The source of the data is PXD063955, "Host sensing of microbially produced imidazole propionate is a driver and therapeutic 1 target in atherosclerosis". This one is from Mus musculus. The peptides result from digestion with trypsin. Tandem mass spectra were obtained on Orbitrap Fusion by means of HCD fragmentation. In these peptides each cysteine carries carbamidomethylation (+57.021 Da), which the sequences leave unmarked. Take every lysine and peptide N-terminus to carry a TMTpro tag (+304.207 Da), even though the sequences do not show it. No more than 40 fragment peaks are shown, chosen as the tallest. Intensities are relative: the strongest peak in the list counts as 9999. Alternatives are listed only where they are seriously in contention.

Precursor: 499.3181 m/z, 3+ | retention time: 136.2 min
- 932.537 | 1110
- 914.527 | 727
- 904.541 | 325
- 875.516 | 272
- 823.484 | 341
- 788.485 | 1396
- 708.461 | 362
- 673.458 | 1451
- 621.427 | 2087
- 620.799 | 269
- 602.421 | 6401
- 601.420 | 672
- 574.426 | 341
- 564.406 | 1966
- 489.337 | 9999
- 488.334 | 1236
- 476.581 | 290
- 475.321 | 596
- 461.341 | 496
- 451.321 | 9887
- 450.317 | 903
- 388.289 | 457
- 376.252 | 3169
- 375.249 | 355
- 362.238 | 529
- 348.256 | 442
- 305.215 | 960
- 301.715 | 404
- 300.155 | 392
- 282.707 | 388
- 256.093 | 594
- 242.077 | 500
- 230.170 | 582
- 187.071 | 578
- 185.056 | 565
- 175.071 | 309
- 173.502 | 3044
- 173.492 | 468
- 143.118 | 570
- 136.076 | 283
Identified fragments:
451.321,y1 +K
564.406,y2 +L
282.707,y2++
621.427,y3 +G
708.461,y4 +S
823.484,y5 +D
376.252,b1 +A
489.337,b2 +L
602.421,b3 +I
673.458,b4 +A
788.485,b5 +D
875.516,b6 +S
932.537,b7 +G
914.527,b7-H2O
348.256,a1
461.341,a2
574.426,a3
904.541,a7
187.071,AD internal
300.155,IAD internal
305.215,cleaved tag
Proposed sequence: ALIADSGLK, 0.99
Chemical formula: C55[13C]14H120N12[15N]4O19
Calculated monoisotopic mass: 1494.9267 Da
Explained intensity: 77%
Bonds covered: 8 of 8
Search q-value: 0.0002